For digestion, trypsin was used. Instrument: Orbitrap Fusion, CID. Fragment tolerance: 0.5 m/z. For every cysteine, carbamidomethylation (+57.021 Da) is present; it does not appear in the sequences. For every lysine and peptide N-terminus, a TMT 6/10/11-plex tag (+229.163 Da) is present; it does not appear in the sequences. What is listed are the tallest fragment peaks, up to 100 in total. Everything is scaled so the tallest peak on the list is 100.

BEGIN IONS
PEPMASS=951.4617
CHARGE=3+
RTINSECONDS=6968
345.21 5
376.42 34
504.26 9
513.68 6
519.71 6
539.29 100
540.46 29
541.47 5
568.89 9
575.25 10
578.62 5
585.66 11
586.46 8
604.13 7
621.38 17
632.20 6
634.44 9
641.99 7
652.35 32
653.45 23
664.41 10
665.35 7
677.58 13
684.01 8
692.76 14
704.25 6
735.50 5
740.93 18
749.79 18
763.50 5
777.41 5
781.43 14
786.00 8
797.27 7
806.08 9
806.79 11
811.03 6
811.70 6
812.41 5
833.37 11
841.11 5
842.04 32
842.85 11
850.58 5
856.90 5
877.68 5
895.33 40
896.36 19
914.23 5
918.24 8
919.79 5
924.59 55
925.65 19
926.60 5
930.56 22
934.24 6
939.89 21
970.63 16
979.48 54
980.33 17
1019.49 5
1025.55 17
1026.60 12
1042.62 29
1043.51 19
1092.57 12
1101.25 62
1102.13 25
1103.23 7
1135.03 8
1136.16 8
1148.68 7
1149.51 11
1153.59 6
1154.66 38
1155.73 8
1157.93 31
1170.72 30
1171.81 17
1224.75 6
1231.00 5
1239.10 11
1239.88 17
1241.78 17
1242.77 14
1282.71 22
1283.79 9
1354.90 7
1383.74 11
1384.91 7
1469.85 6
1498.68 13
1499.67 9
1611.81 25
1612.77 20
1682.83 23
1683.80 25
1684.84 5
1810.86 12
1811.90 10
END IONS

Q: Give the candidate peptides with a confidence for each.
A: CNCFLTEQTDLAQM[Oxidation]NEIYK (prob. 99%)

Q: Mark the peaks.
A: 376.42: y1, 504.26: b2, 539.29: y2, 540.46: y2 iso1, 621.38: y8^2+, 634.44: y3-18, 652.35: y3, 664.41: b3, 692.76: b9^2+, 735.50: y10^2+, 740.93: b10-18^2+, 749.79: b10^2+, 763.50: y4-18, 781.43: y4, 786.00: y11^2+, 806.79: b11^2+, 841.11: y12-18^2+, 842.04: b12^2+, 877.68: y5-18, 895.33: y5, 896.36: y5 iso1, 924.59: b5, 925.65: b5 iso1, 970.63: b14-18^2+, 979.48: b14^2+, 1025.55: b6, 1026.60: b6 iso1, 1042.62: y6, 1043.51: y6 iso1, 1101.25: b16^2+, 1148.68: b17-18^2+, 1153.59: y7-17, 1154.66: b7, 1155.73: b7 iso1, 1157.93: b17^2+, 1170.72: y7, 1171.81: y7 iso1, 1224.75: y8-17, 1239.10: b18^2+, 1241.78: y8, 1242.77: y8 iso1, 1282.71: b8, 1283.79: b8 iso1, 1354.90: y9, 1383.74: b9, 1384.91: b9 iso1, 1469.85: y10, 1498.68: b10, 1499.67: b10 iso1, 1611.81: b11, 1612.77: b11 iso1, 1682.83: b12, 1683.80: b12 iso1, 1810.86: b13, 1811.90: b13 iso1

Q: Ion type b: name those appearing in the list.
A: b2, b3, b5, b6, b7, b8, b9, b10, b11, b12, b13, b14, b16, b17 and b18.

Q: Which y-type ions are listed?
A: y1, y2, y3, y4, y5, y6, y7, y8, y9, y10 and y11.